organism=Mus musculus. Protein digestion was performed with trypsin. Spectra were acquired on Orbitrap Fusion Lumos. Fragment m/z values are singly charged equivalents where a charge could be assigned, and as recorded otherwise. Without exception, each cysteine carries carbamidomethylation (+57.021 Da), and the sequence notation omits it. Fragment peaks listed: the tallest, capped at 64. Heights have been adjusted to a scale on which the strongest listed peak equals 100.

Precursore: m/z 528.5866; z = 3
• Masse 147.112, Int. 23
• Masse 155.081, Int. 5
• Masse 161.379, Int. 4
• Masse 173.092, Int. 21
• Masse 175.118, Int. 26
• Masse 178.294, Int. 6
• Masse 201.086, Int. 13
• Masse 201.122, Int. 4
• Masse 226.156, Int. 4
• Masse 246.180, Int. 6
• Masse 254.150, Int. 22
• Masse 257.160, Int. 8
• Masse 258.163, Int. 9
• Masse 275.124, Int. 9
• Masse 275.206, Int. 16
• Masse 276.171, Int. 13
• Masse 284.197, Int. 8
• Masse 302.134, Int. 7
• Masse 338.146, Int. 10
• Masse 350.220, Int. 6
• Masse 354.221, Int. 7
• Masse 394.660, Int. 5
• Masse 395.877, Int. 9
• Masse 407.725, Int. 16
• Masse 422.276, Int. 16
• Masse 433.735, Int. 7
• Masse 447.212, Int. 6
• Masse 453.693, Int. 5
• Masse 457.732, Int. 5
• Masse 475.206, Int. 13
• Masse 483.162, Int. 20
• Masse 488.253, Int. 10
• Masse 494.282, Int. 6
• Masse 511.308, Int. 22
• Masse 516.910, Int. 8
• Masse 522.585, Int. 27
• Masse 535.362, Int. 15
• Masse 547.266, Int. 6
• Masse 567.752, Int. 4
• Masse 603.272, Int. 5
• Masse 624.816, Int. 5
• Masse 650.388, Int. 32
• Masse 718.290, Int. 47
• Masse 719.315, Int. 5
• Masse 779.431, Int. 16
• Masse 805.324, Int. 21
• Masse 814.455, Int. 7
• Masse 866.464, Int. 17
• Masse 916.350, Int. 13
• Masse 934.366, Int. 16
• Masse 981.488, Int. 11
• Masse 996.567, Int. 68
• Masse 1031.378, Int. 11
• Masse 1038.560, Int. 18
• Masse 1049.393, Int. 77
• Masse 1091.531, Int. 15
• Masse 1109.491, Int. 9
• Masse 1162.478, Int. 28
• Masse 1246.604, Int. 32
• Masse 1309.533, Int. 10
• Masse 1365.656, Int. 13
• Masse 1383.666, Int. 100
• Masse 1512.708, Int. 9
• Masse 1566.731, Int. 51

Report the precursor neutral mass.
The m/z less the proton mass (1.00728), all multiplied by 3, is 1582.738 Da.

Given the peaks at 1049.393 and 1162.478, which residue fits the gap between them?
The residue mass of leucine or isoleucine (L/I) is 113.084, which matches the gap of 113.085.

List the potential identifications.
AEHHQDSEDLFKK - confident

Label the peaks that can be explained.
  147.112 y1
  173.092 a2
  201.086 b2
  275.124 int(HH)
  275.206 y2
  276.171 int(FK)
  302.134 b5^2+
  338.146 b3
  422.276 y3
  433.735 y7^2+
  447.212 a4
  475.206 b4
  522.585 precursor-H2O^3+
  535.362 y4
  650.388 y5
  718.290 b6
  779.431 y6
  805.324 b7
  866.464 y7
  916.350 b8-H2O
  934.366 b8
  981.488 y8
  1031.378 b9-H2O
  1049.393 b9
  1091.531 y9-H2O
  1162.478 b10
  1246.604 y10
  1309.533 b11
  1365.656 y11-H2O
  1383.666 y11
  1512.708 y12

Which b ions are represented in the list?
b2, b3, b4, b5, b6, b7, b8, b9, b10 and b11.